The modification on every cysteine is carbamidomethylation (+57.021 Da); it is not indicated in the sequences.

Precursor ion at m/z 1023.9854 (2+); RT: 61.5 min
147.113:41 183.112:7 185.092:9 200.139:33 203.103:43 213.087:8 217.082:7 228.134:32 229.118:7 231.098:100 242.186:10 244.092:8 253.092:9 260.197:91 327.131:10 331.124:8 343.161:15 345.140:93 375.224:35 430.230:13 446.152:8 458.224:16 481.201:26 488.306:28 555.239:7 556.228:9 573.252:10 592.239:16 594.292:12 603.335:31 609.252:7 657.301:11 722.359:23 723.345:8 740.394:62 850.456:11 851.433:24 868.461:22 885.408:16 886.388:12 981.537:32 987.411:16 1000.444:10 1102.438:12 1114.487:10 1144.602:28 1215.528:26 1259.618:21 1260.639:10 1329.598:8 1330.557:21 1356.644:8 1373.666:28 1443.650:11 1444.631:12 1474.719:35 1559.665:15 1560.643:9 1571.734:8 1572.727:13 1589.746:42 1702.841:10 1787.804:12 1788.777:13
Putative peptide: TENLDTNDYLQHDIDLK
Probability correct: 99%
Chemical formula: C87H135N23O34
Mass error: +1.0 ppm
Share of listed intensity explained: 77%
Backbone bonds with an ion: 14 of 16
Organism: Dreissena polymorpha
Peaks accounted for: y1 (147.113) | internal-NL-28 (200.139) | a2 (203.103) | b2-18 (213.087) | internal-DT (217.082) | internal-NL (228.134) | internal-LD (229.118) | b2 (231.098) | y2-18 (242.186) | internal-EN (244.092) | internal-HD (253.092) | y2 (260.197) | b3-18 (327.131) | internal-DTN (331.124) | internal-NLD (343.161) | b3 (345.140) | y3 (375.224) | a4 (430.230) | internal-DTND (446.152) | b4 (458.224) | internal-HDID (481.201) | y4 (488.306) | b5-18 (555.239) | b5-17 (556.228) | b5 (573.252) | y5 (603.335) | y6 (740.394) | y7-17 (851.433) | y8 (981.537) | y9 (1144.602) | y10 (1259.618) | y11-17 (1356.644) | y11 (1373.666) | b12 (1444.631) | y12 (1474.719) | b13 (1559.665) | y13-18 (1571.734) | y13-17 (1572.727) | y13 (1589.746) | y14 (1702.841)

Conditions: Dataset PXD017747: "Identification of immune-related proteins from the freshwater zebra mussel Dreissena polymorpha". Sample organism: Dreissena polymorpha. Proteolytic enzyme: trypsin. Acquisition was done on Q Exactive HF.